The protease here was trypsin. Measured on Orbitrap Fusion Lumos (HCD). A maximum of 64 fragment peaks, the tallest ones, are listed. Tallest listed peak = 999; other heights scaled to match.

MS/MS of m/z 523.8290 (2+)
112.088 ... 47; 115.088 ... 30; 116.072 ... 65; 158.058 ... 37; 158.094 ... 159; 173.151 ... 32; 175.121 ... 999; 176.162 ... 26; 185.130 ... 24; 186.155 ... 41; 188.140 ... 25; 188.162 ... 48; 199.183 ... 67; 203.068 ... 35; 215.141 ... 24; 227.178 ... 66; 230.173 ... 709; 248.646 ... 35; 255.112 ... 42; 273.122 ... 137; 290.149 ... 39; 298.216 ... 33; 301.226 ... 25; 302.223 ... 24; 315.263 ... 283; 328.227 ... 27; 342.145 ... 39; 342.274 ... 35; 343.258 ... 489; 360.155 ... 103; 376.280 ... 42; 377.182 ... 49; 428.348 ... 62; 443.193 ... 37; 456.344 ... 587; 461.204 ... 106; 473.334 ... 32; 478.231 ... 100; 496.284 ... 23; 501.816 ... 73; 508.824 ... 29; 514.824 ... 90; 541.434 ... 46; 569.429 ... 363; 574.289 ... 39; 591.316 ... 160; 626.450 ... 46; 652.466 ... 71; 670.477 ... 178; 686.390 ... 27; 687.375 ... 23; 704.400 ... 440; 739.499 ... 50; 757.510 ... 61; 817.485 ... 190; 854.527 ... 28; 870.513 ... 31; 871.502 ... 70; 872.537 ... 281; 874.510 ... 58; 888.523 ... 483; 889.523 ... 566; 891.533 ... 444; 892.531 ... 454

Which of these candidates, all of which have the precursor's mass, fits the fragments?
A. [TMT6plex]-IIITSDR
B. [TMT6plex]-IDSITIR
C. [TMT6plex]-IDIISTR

[TMT6plex]-IIITSDR, labeled A. Matches among the b and y ions: 12 for A, 4 for B and 4 for C.

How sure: confident, 99%
Identified fragments:
112.088,imm. R-NH3
158.094,y1-NH3+
175.121,y1+
199.183,II-CO internal
203.068,SD internal
215.141,IT internal
227.178,II internal
230.173,whole tag
273.122,y2-NH3+
290.149,y2+
315.263,a1+
328.227,IIT internal
343.258,b1+
360.155,y3-NH3+
377.182,y3+
428.348,a2+
456.344,b2+
461.204,y4-NH3+
478.231,y4+
514.824,p-H2O++
541.434,a3+
569.429,b3+
574.289,y5-NH3+
591.316,y5+
652.466,b4-H2O+
670.477,b4+
686.390,y6-H2O+
687.375,y6-NH3+
704.400,y6+
739.499,b5-H2O+
757.510,b5+
854.527,b6-H2O+
872.537,b6+